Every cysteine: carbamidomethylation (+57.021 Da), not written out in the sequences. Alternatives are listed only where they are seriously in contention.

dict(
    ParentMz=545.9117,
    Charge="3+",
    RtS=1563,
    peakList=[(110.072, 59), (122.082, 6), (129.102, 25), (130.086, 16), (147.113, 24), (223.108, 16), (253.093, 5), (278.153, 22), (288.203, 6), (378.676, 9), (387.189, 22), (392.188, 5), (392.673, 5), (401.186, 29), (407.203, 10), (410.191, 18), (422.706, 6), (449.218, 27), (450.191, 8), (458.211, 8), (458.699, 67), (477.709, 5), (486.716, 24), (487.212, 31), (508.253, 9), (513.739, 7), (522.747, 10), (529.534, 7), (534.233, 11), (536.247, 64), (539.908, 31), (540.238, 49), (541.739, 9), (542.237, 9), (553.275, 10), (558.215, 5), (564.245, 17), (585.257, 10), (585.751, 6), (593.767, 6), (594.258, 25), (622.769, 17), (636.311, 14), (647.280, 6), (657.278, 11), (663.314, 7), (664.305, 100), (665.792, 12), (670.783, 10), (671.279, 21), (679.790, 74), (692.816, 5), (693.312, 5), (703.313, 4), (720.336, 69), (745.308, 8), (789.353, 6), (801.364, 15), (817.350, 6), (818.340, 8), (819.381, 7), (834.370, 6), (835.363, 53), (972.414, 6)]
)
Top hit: RSYEQHN[Deamidated]GVDGNMK
Probability correct: 0.99
Other contenders: n/a
Mods: deamidation on N7 | Elemental formula: C66H102N22O25S | Monoisotopic mass: 1634.7107 Da | Cleavages seen: 11 of 13 | Protein match: Metastasis-associated protein MTA1 (MTA1, Q13330) | Organism: Homo sapiens | Measured neutral mass: 1634.713 Da | Residues the ladder does not order: R1-Y3
Fragment matches: 147.11 (y1), 278.15 (y2), 449.22 (y4), 564.25 (y5), 663.31 (y6), 720.34 (y7), 835.36 (y8), 972.41 (y9), 486.72 (y9++), 407.20 (b3), 536.25 (b4), 664.31 (b5), 801.36 (b6), 401.19 (b6++), 458.70 (b7++), 487.21 (b8++), 594.26 (b10++), 622.77 (b11++), 679.79 (b12++), 745.31 (b13++), 129.10 (y1-H2O), 130.09 (y1-NH3), 703.31 (y7-NH3), 817.35 (y8-H2O), 818.34 (y8-NH3), 477.71 (y9-H2O++), 541.74 (y10-H2O++), 647.28 (b5-NH3), 392.67 (b6-NH3++), 450.19 (b7-NH3++), 585.26 (b10-H2O++), 670.78 (b12-H2O++), 671.28 (b12-NH3++), 508.25 (a4), 636.31 (a5), 539.91 (precursor-H2O+++), 540.24 (precursor-NH3+++), 253.09 (HN[Deamidated] internal), 110.07 (immonium H), 542.24 (y10-H2O++ M+1)

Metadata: Sample organism: Homo sapiens. Peptides were generated by digestion with trypsin. Fragmentation by HCD.